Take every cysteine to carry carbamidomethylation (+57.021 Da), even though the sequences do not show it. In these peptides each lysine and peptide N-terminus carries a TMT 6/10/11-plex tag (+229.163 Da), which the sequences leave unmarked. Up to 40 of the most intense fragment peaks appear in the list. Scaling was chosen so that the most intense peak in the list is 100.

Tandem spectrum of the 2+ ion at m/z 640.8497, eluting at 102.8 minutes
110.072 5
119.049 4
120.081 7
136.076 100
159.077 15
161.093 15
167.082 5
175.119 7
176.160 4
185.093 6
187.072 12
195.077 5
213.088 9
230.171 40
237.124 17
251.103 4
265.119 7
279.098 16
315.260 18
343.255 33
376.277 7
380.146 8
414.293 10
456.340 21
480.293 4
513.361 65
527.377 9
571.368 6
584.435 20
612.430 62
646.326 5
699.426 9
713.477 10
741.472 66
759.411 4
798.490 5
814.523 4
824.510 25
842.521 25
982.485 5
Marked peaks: 161.09 (y2+); 343.26 (b1+); 456.34 (b2+); 513.36 (b3+); 612.43 (b4+); 741.47 (b5+); 842.52 (b6+); 824.51 (b6-H2O+); 315.26 (a1+); 584.44 (a4+); 713.48 (a5+); 814.52 (a6+); 159.08 (internal DA-CO); 187.07 (internal DA); 237.12 (internal TY-CO); 251.10 (internal YD-CO); 265.12 (internal TY); 279.10 (internal YD); 380.15 (internal TYD); 136.08 (immonium Y); 230.17 (intact tag)
Best hit: IIGVETYDAA [high, 99%]
Elemental formula: C55[13C]4H94N11[15N]O19
Calculated monoisotopic mass: 1279.6863 Da
Precursor error: -1.1 ppm
Source protein: Threonine dehydratase, mitochondrial (ILV1, P00927)
Species: Saccharomyces cerevisiae

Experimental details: Organism of origin: Saccharomyces cerevisiae. Sample conditions: strain: BY4743 (diploid); material: isolated nuclei. Digested with trypsin. MS/MS acquired on Q Exactive.